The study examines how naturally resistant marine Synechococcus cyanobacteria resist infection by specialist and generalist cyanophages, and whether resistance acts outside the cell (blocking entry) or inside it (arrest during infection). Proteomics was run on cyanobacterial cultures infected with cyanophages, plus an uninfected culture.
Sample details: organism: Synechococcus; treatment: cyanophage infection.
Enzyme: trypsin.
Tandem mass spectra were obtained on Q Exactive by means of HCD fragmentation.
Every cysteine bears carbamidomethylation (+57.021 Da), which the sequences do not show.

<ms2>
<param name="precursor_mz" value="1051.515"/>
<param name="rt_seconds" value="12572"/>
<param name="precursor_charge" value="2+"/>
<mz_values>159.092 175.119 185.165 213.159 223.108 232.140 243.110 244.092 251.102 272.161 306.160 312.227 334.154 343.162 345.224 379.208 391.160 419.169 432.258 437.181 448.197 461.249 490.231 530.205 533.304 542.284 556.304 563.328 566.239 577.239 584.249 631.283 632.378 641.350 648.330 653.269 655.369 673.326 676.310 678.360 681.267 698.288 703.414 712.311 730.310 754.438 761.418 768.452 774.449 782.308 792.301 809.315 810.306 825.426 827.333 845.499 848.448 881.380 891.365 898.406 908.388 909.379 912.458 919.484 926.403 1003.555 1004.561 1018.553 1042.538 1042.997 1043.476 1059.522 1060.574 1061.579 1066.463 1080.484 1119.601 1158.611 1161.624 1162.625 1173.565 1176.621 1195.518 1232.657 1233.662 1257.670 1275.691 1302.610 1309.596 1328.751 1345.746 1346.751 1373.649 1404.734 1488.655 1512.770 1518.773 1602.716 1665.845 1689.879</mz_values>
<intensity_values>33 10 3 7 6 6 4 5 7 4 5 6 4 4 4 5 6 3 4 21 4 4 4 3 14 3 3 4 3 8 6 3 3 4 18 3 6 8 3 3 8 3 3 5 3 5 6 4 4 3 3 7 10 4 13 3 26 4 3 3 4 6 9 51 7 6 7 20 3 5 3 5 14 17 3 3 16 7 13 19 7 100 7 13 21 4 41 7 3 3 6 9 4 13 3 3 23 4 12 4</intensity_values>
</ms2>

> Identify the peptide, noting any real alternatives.
  SYWFNEVGTVASIDTSGIR	99%

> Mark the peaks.
159.09 is W immonium, 175.12 is y1, 223.11 is a2, 244.09 is internal NE, 251.10 is b2, 272.16 is internal TVA, 306.16 is internal WF-28, 334.15 is internal WF, 343.16 is internal NEV, 345.22 is y3, 391.16 is internal FNE, 419.17 is b3-18, 432.26 is y4, 437.18 is b3, 448.20 is internal WFN, 490.23 is internal FNEV, 533.30 is y5, 566.24 is b4-18, 577.24 is internal WFNE, 584.25 is b4, 648.33 is y6, 681.27 is b5-17, 698.29 is b5, 761.42 is y7, 810.31 is b6-17, 827.33 is b6, 848.45 is y8, 898.41 is a7, 908.39 is b7-18, 909.38 is b7-17, 919.48 is y9, 926.40 is b7, 1018.55 is y10, 1043.00 is precursor-17^2, 1066.46 is b9-18, 1119.60 is y11, 1158.61 is y12-18, 1176.62 is y12, 1257.67 is y13-18, 1275.69 is y13, 1404.73 is y14, 1518.77 is y15, 1665.85 is y16